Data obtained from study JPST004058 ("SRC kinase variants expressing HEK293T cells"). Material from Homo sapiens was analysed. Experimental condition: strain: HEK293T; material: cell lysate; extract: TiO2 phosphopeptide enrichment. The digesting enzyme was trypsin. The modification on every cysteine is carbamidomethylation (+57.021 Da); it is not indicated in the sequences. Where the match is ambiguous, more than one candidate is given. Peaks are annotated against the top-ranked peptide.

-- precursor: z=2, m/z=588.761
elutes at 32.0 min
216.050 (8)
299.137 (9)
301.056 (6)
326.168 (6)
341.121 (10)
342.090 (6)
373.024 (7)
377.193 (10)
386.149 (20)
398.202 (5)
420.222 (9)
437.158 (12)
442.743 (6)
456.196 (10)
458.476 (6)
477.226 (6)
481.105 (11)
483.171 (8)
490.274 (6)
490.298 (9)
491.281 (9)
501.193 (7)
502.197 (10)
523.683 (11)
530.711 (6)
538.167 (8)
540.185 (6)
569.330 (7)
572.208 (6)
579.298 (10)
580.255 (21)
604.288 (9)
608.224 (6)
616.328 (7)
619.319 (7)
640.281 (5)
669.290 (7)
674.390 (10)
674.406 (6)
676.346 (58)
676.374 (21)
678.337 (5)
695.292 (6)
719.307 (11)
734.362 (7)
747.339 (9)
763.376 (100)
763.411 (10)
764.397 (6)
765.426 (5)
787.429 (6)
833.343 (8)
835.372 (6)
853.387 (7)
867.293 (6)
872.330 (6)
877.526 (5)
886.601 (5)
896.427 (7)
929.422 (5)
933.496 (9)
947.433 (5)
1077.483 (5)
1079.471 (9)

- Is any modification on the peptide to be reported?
  Yes, it bears phosphorylation on Y1.

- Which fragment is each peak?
  301.056 (b(2)), 377.193 (y(3)), 386.149 (a(3)), 483.171 (b(4)-H2O), 490.274 (y(4)), 540.185 (b(5)-H2O), 580.255 (precursor-NH3++), 619.319 (y(5)), 676.346 (y(6)), 763.376 (y(7)), 933.496 (y(9))

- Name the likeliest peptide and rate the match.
  Y[+79.9663]GISGELAMR
P(correct): 99%

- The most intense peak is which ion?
  m/z 763.376 is due to y(7), that is, the last 7 residues (SGELAMR), charge 1+.

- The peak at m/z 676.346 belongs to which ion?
  The peak at m/z 676.346 is y(6): the last 6 residues (GELAMR), charge 1+.

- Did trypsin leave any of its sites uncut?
  Zero missed sites.

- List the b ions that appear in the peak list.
  b2.